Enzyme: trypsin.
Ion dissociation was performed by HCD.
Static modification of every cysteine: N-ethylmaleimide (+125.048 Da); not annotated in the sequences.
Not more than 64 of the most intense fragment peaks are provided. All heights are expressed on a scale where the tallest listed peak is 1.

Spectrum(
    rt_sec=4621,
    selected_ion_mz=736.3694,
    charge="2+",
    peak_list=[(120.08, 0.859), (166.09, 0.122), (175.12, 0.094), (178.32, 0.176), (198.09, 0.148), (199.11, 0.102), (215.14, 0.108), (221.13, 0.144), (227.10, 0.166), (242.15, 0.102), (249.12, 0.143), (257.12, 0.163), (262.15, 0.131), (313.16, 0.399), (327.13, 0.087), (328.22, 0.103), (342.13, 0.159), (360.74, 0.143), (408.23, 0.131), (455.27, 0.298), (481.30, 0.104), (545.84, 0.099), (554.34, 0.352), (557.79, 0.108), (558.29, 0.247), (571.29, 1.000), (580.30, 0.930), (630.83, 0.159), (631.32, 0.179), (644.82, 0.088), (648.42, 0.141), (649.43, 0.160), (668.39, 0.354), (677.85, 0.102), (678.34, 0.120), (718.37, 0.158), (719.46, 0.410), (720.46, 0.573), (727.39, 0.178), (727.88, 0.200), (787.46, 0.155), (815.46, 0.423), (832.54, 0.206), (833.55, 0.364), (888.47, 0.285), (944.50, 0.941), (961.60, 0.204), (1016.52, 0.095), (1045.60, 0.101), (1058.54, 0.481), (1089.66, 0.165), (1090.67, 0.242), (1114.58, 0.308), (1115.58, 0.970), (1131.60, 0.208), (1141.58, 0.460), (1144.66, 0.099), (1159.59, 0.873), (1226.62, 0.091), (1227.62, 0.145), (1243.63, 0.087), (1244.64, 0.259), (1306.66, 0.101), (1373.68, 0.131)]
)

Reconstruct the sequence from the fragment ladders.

The precursor, m/z 736.3694 with charge state 2+, has neutral mass 1470.724 Da.

b-ion ladder, read starting at the N-terminus, from a single proton (1.007):
b? 455.27: +454.26 = a gap that this step does not resolve
b? 554.34: +99.07 = V
b? 668.39: +114.05 = N
b? 815.46: +147.07 = F
b? 944.50: +129.04 = E
b? 1058.54: +114.04 = N
b? 1159.59: +101.05 = T
b? 1306.66: +147.07 = F
Delta (MH+ - H2O - last b): 147.06 = F

From these steps alone: {454.26}VNFENTFF.

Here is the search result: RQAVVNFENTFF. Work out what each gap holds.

The gap of 454.26 is RQAV, calculated 454.265.
Peptide mass: 1470.726 Da (calculated).

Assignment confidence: near certain
Ion assignments:
m/z 120.08: imm(F)
m/z 166.09: y(1)
m/z 221.13: internal-TF-28
m/z 249.12: internal-TF
m/z 313.16: y(2)
m/z 408.23: b(7)(2+)
m/z 455.27: b(4)
m/z 554.34: b(5)
m/z 571.29: b(10)-18(2+)
m/z 580.30: b(10)(2+)
m/z 644.82: b(11)-18(2+)
m/z 668.39: b(6)
m/z 787.46: a(7)
m/z 815.46: b(7)
m/z 944.50: b(8)
m/z 1058.54: b(9)
m/z 1131.60: a(10)
m/z 1141.58: b(10)-18
m/z 1159.59: b(10)
m/z 1306.66: b(11)